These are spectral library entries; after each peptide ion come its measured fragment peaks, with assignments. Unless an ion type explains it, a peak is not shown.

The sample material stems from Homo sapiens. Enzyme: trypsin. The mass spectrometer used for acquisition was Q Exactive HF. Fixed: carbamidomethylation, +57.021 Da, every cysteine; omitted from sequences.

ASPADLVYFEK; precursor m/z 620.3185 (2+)
120.081	100	Imm-F
129.103	74	y1-H2O
130.087	25	y1-NH3
131.081	26	a2
136.076	51	Imm-Y
147.113	48	y1
159.077	36	b2
238.119	7	b3-H2O
258.145	16	y2-H2O
276.158	15	y2
284.125	45	int PAD
300.156	8	int ADL
328.185	11	int DLV
397.209	25	int PADL
423.224	28	y3
491.249	7	int DLVY
496.277	16	int PADLV
541.286	46	y9++
586.284	42	y4
659.343	8	int PADLVY
685.353	21	y5
798.445	22	y6
913.468	64	y7
984.507	63	y8
1081.566	19	y9
Match probability: 0.99

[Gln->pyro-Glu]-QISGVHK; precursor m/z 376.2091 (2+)
110.072	54	Imm-H
129.103	57	y1-H2O
130.087	27	y1-NH3
147.113	43	y1
197.129	100	a2
220.635	3	y4++
225.124	8	b2
226.121	7	int SGV-H2O
244.130	6	int SGV
255.146	4	y5-H2O++
264.151	23	y5++
266.162	17	y2-H2O
284.173	34	y2
294.152	11	b6-H2O++
312.158	8	b3
351.167	4	b4-H2O
367.205	4	precursor-H2O++
369.180	2	b4
381.189	14	int SGVH
383.241	5	y3
440.263	23	y4
509.286	6	y5-H2O
527.295	46	y5
Match probability: 0.98

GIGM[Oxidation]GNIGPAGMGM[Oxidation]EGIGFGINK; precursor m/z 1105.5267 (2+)
120.081	13	Imm-F
129.103	46	y1-H2O
130.087	14	y1-NH3
143.119	10	a2
147.113	31	y1
155.082	13	int GP
171.114	15	b2
205.065	32	int GM[Oxidation]
226.120	12	int GPA
228.135	28	b3
244.132	18	y2-NH3
261.157	55	y2
262.087	11	int GM[Oxidation]G
283.142	15	int GPAG
375.169	16	b4
376.129	14	int GM[Oxidation]GN
431.266	44	y4
432.196	12	b5
482.239	17	b6-CH4SO
528.225	11	b6-H2O
529.209	46	b6-NH3
546.241	12	b6
595.322	25	b7-CH4SO
631.329	20	a7
635.353	86	y6
641.309	16	b7-H2O
642.295	38	b7-NH3
659.324	28	b7
698.334	14	b8-H2O
699.322	19	y14++
716.349	12	b8
748.441	10	y7
796.378	12	b9-NH3
805.454	41	y8
934.499	23	y9
1017.541	15	y10-CH4SO
1074.559	33	y11-CH4SO
1081.537	12	y10
1096.530	10	precursor-H2O++
1097.035	21	precursor-H2O++ iso1
1138.559	39	y11
1251.587	17	y12-H2O
1262.631	28	y13-CH4SO
1269.588	17	y12
1326.629	38	y13
1341.604	11	b15-CH4SO
1430.718	47	y15-CH4SO
1487.743	99	y16-CH4SO
1494.713	58	y15
1495.721	61	y15 iso1
1533.704	10	y16-H2O
1534.732	10	y16-NH3
1551.733	100	y16
Match probability: 0.99

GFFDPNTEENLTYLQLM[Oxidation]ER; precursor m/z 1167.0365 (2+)
120.080	100	Imm-F
175.119	44	y1
177.102	85	a2
184.108	11	int PN-CO
185.093	10	int DP-CO
205.096	57	b2
212.102	57	int PN
213.087	11	int DP
215.138	11	int LT
242.149	12	int LQ
263.102	17	int FD
295.141	13	int FF
313.150	34	int PNT
327.128	12	int DPN
387.199	10	y3-CH4SO
428.177	10	int DPNT
442.194	27	int PNTE
451.199	32	y3
467.193	14	b4
500.286	11	y4-CH4SO
564.280	46	y4
571.231	15	int PNTEE
628.339	28	y5-CH4SO
685.281	20	int PNTEEN
692.339	56	y5
741.420	30	y6-CH4SO
779.339	13	b7
805.423	62	y6
901.946	12	y15-CH4SO++
904.489	46	y7-CH4SO
908.375	11	b8
924.946	21	y15-H2O++
925.443	29	y15-NH3++
933.951	20	y15++
968.485	61	y7
1005.536	57	y8-CH4SO
1069.531	85	y8
1118.621	24	y9-CH4SO
1182.614	33	y9
1232.664	40	y10-CH4SO
1296.651	51	y10
1361.704	46	y11-CH4SO
1407.674	12	y11-H2O
1408.698	11	y11-NH3
1425.695	44	y11
1554.726	33	y12
1591.795	24	y13-CH4SO
1655.799	26	y13
1769.870	16	y14
1802.892	43	y15-CH4SO
1849.843	10	y15-NH3
1866.884	29	y15
Match probability: 0.90

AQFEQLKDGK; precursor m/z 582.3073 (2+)
120.081	4	Imm-F
129.103	100	y1-H2O
130.087	33	y1-NH3
147.113	51	y1
183.077	10	b2-NH3
200.103	20	b2
204.135	9	y2
319.162	10	y3
447.258	4	y4
538.275	3	y9-NH3++
560.344	3	y5
671.377	4	y6-NH3
688.401	3	y6
799.436	3	y7-H2O
817.441	5	y7
964.514	13	y8
Match probability: 0.99